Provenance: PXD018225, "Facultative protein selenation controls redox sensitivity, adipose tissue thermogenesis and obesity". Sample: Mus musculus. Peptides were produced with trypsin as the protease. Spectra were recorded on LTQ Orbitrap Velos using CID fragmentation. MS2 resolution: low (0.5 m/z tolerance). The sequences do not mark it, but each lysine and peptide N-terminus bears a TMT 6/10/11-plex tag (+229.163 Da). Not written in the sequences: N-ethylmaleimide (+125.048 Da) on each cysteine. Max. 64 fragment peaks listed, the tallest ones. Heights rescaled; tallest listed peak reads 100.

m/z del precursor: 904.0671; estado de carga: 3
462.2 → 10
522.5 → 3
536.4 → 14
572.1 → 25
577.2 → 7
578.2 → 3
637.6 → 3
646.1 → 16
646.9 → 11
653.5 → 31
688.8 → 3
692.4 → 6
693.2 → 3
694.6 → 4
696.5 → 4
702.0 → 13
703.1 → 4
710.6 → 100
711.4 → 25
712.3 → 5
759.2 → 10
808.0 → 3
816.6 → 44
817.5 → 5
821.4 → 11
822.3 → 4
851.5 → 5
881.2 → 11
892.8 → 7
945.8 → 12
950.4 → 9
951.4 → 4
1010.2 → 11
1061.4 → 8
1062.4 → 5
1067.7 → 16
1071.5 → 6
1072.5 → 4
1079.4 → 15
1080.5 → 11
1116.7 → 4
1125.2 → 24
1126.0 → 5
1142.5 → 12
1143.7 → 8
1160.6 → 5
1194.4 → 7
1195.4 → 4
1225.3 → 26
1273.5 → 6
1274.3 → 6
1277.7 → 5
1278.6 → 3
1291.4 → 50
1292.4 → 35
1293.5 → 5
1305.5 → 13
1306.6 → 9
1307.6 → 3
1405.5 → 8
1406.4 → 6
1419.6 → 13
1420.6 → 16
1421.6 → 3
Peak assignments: y4+ (462.2); y5+ (577.2); y7+ (821.4); y8+ (950.4); y9+ (1079.4); y10+ (1194.4); y11+ (1291.4); y11++ (646.1); y12+ (1405.5); b7+ (1071.5); b7++ (536.4); b8+ (1142.5); b8++ (572.1); b9+ (1305.5); b9++ (653.5); b10+ (1419.6); b10++ (710.6); b11++ (759.2); b12++ (816.6); b13++ (881.2); b14++ (945.8); b15++ (1010.2); b16++ (1067.7); b17++ (1125.2); b18++ (1160.6); b19++ (1225.3); y9-H2O+ (1061.4); y11-H2O+ (1273.5); y5+ M+1 (578.2); y7+ M+1 (822.3); y8+ M+1 (951.4); y9-H2O+ M+1 (1062.4); b7+ M+1 (1072.5); y9+ M+1 (1080.5); b8+ M+1 (1143.7); y10+ M+1 (1195.4); y11+ M+1 (1292.4); b9+ M+1 (1306.6); y12+ M+1 (1406.4)
Match: RASVCAEAYNPDEEEDDAESR
Match confidence: almost certain
Alternatives: none close
Modifications: only the fixed ones
Elemental formula: C107[13C]4H169N30[15N]O46S
Theoretical neutral mass: 2709.1663 Da
Mass error: +4.8 ppm
Explained intensity: 80%
Cleavages seen: 13 of 20
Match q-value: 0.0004
Organism: Mus musculus
Residues whose order the peaks leave open: R1-E7, S20-R21